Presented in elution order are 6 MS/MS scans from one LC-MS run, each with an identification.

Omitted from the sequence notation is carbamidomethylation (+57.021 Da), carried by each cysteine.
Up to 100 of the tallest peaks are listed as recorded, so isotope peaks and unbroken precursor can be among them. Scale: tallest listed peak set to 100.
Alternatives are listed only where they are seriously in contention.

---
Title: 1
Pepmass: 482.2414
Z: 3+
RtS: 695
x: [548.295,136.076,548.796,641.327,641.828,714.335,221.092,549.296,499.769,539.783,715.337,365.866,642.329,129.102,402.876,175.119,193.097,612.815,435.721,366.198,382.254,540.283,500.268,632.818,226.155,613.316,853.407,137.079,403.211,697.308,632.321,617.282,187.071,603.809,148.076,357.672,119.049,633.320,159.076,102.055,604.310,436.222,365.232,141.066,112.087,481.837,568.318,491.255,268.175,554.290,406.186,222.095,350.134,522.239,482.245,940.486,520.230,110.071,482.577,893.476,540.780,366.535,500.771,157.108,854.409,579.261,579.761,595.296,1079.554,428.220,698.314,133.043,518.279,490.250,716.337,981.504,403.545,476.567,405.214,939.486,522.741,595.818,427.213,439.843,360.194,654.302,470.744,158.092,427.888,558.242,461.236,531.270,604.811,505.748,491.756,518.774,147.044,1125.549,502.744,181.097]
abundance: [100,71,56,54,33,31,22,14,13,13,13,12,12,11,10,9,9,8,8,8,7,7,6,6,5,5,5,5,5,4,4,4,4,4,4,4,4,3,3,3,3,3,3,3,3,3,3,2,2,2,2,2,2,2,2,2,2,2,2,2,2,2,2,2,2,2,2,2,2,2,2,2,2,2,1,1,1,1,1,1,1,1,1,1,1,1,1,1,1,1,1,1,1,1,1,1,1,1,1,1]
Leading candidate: YGEPKRPPNCAR
Certainty: 99%
Mass error: -1.2 ppm
Explained intensity: 87%
Fragment annotation: y1 (175.12), y3 (406.19), y4 (520.23), y5 (617.28), y6 (714.34), y6++ (357.67), y7++ (435.72), y8++ (499.77), y9++ (548.30), y9+++ (365.87), y10++ (612.82), y11++ (641.33), y11+++ (427.89), b2 (221.09), b3 (350.13), y1-H2O (157.11), y1-NH3 (158.09), y6-NH3 (697.31), y7-NH3 (853.41), y8-NH3 (981.50), y8-NH3++ (491.26), y9-NH3++ (539.78), y10-H2O++ (603.81), y11-H2O++ (632.32), y11-NH3++ (632.82), a2 (193.10), precursor-NH3+++ (476.57), precursor+++ (482.25), internal-GE-CO (159.08), internal-GE (187.07), internal-PK (226.16), internal-PKR (382.25), imm E (102.06), imm R-NH3 (112.09), imm C(cam) (133.04), imm Y (136.08), imm Y M+1 (137.08), b2 M+1 (222.10), y9+++ M+1 (366.20), y9+++ M+2 (366.54), y11+++ M+1 (428.22), y7++ M+1 (436.22), precursor+++ M+1 (482.58), y8-NH3++ M+1 (491.76), y8++ M+1 (500.27), y8++ M+2 (500.77), y9-NH3++ M+1 (540.28), y9-NH3++ M+2 (540.78), y9++ M+1 (548.80), y9++ M+2 (549.30), y10-H2O++ M+1 (604.31), y10-H2O++ M+2 (604.81), y10++ M+1 (613.32), y11-NH3++ M+1 (633.32), y11++ M+1 (641.83), y11++ M+2 (642.33), y6-NH3 M+1 (698.31), y6 M+1 (715.34), y6 M+2 (716.34), y7-NH3 M+1 (854.41)

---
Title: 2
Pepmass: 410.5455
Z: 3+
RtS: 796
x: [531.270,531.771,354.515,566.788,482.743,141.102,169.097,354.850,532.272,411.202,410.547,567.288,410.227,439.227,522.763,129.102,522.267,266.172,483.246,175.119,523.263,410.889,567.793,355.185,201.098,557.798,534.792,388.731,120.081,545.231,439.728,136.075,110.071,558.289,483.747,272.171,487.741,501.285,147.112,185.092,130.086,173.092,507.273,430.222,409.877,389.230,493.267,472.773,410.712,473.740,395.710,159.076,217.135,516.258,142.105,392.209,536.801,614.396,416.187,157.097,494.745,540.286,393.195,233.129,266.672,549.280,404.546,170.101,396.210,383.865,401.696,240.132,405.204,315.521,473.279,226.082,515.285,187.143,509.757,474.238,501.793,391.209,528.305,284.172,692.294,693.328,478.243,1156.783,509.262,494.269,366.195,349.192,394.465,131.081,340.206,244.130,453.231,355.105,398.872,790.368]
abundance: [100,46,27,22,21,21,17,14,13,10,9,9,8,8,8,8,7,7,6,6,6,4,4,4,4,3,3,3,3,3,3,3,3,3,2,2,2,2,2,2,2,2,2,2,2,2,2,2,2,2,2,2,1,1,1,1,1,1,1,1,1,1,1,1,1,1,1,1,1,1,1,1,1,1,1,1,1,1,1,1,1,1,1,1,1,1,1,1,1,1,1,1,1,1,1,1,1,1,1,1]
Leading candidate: PAPSSSGDSLRR
Certainty: 99%
Mass error: -1.1 ppm
Explained intensity: 72%
Fragment annotation: y1 (175.12), y4++ (266.17), y7++ (395.71), y8++ (439.23), y9++ (482.74), y10++ (531.27), y10+++ (354.52), y11++ (566.79), b2 (169.10), y8-H2O++ (430.22), y9-H2O++ (473.74), y10-H2O++ (522.27), a2 (141.10), precursor-H2O+++ (404.55), precursor+++ (410.55), internal-PS-CO (157.10), internal-PS (185.09), a2 M+1 (142.11), b2 M+1 (170.10), y4++ M+1 (266.67), y10+++ M+1 (354.85), y10+++ M+2 (355.19), y7++ M+1 (396.21), y8++ M+1 (439.73), y9-H2O++ M+1 (474.24), y9++ M+1 (483.25), y9++ M+2 (483.75), y10++ M+1 (531.77), y10++ M+2 (532.27), y11++ M+1 (567.29), y11++ M+2 (567.79)

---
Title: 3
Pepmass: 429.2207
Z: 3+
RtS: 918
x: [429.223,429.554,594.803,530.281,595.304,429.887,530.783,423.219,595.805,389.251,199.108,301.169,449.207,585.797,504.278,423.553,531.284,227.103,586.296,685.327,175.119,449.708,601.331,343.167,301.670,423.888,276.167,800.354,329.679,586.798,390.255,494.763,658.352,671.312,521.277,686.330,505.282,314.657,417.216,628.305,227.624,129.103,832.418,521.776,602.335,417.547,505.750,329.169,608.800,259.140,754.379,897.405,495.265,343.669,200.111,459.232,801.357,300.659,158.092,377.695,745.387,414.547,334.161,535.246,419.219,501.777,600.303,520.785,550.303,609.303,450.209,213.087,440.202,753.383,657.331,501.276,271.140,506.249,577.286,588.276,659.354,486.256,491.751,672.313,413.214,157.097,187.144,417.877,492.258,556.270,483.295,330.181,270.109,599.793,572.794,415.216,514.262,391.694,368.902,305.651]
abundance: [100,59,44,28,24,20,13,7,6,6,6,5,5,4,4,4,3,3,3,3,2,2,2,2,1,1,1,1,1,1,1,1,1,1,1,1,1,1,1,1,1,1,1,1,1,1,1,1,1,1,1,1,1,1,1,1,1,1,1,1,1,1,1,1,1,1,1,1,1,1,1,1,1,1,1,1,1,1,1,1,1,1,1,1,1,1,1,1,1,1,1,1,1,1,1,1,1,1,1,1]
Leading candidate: PEARSSGPDLTR
Certainty: 99%
Mass error: -1.5 ppm
Explained intensity: 96%
Fragment annotation: y1 (175.12), y2 (276.17), y3 (389.25), y4 (504.28), y5 (601.33), y5++ (301.17), y6 (658.35), y6++ (329.68), y7 (745.39), y8 (832.42), y9++ (494.76), y10++ (530.28), y11++ (594.80), b2 (227.10), b4++ (227.62), b5++ (271.14), b6 (628.31), b6++ (314.66), b7 (685.33), b7++ (343.17), b8++ (391.69), b9 (897.41), b9++ (449.21), b10++ (505.75), b11++ (556.27), y1-NH3 (158.09), y2-NH3 (259.14), y10-H2O++ (521.28), y11-H2O++ (585.80), b6-H2O++ (305.65), b7-H2O++ (334.16), b9-H2O++ (440.20), a2 (199.11), a7 (657.33), precursor-H2O+++ (423.22), precursor+++ (429.22), internal-PD (213.09), internal-GPD (270.11), a2 M+1 (200.11), y5++ M+1 (301.67), y6++ M+1 (330.18), b7++ M+1 (343.67), y3 M+1 (390.26), precursor-H2O+++ M+1 (423.55), precursor-H2O+++ M+2 (423.89), precursor+++ M+1 (429.55), precursor+++ M+2 (429.89), b9++ M+1 (449.71), b9++ M+2 (450.21), y9++ M+1 (495.27), y4 M+1 (505.28), b10++ M+1 (506.25), y10-H2O++ M+1 (521.78), y10++ M+1 (530.78), y10++ M+2 (531.28), y11-H2O++ M+1 (586.30), y11-H2O++ M+2 (586.80), y11++ M+1 (595.30), y11++ M+2 (595.81), y5 M+1 (602.34), y6 M+1 (659.35), b7 M+1 (686.33)

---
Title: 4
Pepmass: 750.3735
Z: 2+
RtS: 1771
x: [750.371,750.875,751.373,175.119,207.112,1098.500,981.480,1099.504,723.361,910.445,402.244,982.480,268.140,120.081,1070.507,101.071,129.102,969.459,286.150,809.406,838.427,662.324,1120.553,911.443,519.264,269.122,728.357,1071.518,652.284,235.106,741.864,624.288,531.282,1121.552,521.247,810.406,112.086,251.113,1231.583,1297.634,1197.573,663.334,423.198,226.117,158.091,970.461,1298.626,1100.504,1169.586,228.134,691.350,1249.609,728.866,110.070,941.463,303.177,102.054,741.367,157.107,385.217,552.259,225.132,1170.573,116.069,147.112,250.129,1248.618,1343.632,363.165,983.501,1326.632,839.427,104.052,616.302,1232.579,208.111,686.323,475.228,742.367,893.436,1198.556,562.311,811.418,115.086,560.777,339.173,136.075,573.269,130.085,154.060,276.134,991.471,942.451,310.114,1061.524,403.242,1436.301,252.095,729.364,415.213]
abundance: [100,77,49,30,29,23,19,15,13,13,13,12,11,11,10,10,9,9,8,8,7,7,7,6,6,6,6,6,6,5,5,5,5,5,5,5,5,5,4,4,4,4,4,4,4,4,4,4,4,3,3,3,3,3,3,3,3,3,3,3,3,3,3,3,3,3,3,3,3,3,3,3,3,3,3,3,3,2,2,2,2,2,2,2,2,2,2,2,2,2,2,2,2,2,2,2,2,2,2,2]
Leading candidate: SFQRATFMEVQR
Certainty: 99%
Mass error: -1.8 ppm
Explained intensity: 74%
Fragment annotation: y1 (175.12), y2 (303.18), y3 (402.24), y4 (531.28), y5 (662.32), y7 (910.45), y8 (981.48), b2 (235.11), b3 (363.17), b4 (519.26), b6 (691.35), b7 (838.43), b8 (969.46), b9 (1098.50), b10 (1197.57), y1-H2O (157.11), y1-NH3 (158.09), y2-NH3 (286.15), y3-NH3 (385.22), y9-NH3 (1120.55), y9-NH3++ (560.78), y10-NH3 (1248.62), b5-NH3 (573.27), a2 (207.11), a8 (941.46), a9 (1070.51), precursor-H2O++ (741.37), precursor-NH3++ (741.86), precursor++ (750.37), internal-VQ (228.13), internal-FQ (276.13), imm Q (101.07), imm E (102.05), imm M (104.05), imm R-NH3 (112.09), imm F (120.08), precursor-NH3++ M+1 (742.37), precursor++ M+1 (750.88), precursor++ M+2 (751.37), b7 M+1 (839.43), y7 M+1 (911.44), b8 M+1 (970.46), y8 M+1 (982.48), a9 M+1 (1071.52), b9 M+1 (1099.50), b9 M+2 (1100.50), y9-NH3 M+1 (1121.55)

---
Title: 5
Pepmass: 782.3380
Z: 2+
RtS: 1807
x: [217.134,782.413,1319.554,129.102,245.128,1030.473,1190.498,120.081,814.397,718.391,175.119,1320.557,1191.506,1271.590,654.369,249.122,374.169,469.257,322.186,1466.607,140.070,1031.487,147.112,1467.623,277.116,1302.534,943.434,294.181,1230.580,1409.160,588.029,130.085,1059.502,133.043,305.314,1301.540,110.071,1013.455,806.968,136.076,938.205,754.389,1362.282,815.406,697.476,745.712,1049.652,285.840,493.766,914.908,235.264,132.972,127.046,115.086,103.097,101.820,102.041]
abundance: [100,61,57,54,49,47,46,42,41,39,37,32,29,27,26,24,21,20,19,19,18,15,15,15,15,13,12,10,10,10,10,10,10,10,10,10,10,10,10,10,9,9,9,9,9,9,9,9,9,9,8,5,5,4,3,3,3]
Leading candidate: PFECSECGKFFR
Certainty: 99%
Mass error: -2.0 ppm
Explained intensity: 60%
Fragment annotation: y1 (175.12), y2 (322.19), y3 (469.26), y5 (654.37), y6 (814.40), y7 (943.43), y8 (1030.47), y9 (1190.50), y10 (1319.55), y11 (1466.61), b2 (245.13), b3 (374.17), y8-NH3 (1013.46), y10-H2O (1301.54), y10-NH3 (1302.53), a2 (217.13), internal-FE-CO (249.12), internal-FE (277.12), imm F (120.08), imm C(cam) (133.04), y6 M+1 (815.41), y9 M+1 (1191.51), y10 M+1 (1320.56)

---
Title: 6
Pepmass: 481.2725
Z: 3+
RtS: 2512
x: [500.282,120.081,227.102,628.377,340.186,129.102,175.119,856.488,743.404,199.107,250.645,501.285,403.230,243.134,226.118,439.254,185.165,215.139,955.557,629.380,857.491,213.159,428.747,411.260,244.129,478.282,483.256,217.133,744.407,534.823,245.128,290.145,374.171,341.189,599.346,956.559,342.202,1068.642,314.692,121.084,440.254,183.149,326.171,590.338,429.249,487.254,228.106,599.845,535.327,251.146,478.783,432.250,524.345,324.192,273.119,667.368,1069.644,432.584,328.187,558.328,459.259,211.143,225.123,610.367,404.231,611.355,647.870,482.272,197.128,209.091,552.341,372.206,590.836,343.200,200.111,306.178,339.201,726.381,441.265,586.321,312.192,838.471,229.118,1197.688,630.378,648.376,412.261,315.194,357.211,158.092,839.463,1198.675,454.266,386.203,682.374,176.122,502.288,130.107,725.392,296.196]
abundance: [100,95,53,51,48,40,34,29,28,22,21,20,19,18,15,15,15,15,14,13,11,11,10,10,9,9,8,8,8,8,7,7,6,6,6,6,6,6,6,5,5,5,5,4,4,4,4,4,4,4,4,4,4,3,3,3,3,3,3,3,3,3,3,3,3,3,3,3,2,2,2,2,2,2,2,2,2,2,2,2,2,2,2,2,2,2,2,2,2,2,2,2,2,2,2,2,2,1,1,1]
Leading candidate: FPELVLDKPLDR
Certainty: 99%
Mass error: -1.4 ppm
Explained intensity: 91%
Fragment annotation: y1 (175.12), y2 (290.15), y3 (403.23), y4 (500.28), y4++ (250.65), y5 (628.38), y5++ (314.69), y6 (743.40), y6++ (372.21), y7 (856.49), y7++ (428.75), y8 (955.56), y8++ (478.28), y9 (1068.64), y9++ (534.82), y10 (1197.69), y10++ (599.35), y11++ (647.87), y11+++ (432.25), b2 (245.13), b3 (374.17), b4 (487.25), b5 (586.32), y1-NH3 (158.09), y2-NH3 (273.12), y3-NH3 (386.20), y4-H2O (482.27), y4-NH3 (483.26), y5-H2O (610.37), y5-NH3 (611.36), y5-NH3++ (306.18), y6-H2O (725.39), y6-NH3 (726.38), y7-H2O (838.47), y7-NH3 (839.46), y10-H2O++ (590.34), a2 (217.13), a4 (459.26), a5 (558.33), internal-PL-CO (183.15), internal-LV-CO (185.17), internal-PE-CO (199.11), internal-PE-H2O (209.09), internal-PL (211.14), internal-LV (213.16), internal-EL-CO (215.14), internal-EL-H2O (225.12), internal-PE (227.10), internal-LD (229.12), internal-EL (243.13), internal-DK (244.13), internal-ELV-H2O (324.19), internal-PLD (326.17), internal-VLD (328.19), internal-PEL (340.19), internal-ELV (342.20), internal-LDK (357.21), internal-PELV (439.25), internal-LDKP (454.27), internal-PELVL (552.34), internal-PELVLD (667.37), imm F (120.08), imm F M+1 (121.08), y1 M+1 (176.12), internal-PE-CO M+1 (200.11), internal-PE M+1 (228.11), y4++ M+1 (251.15), y5++ M+1 (315.19), internal-PEL M+1 (341.19), y3 M+1 (404.23), y7++ M+1 (429.25), y11+++ M+1 (432.58), internal-PELV M+1 (440.25), y8++ M+1 (478.78), y4 M+1 (501.29), y4 M+2 (502.29), y9++ M+1 (535.33), y10-H2O++ M+1 (590.84), y10++ M+1 (599.85), y5 M+1 (629.38), y5 M+2 (630.38), y11++ M+1 (648.38), y6 M+1 (744.41), y7 M+1 (857.49), y8 M+1 (956.56), y9 M+1 (1069.64)

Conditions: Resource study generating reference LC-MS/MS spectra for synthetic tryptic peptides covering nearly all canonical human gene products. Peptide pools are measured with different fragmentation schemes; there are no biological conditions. The sample: run type: standard. Note that fragmentation was by HCD. The sample consists of synthetic peptides.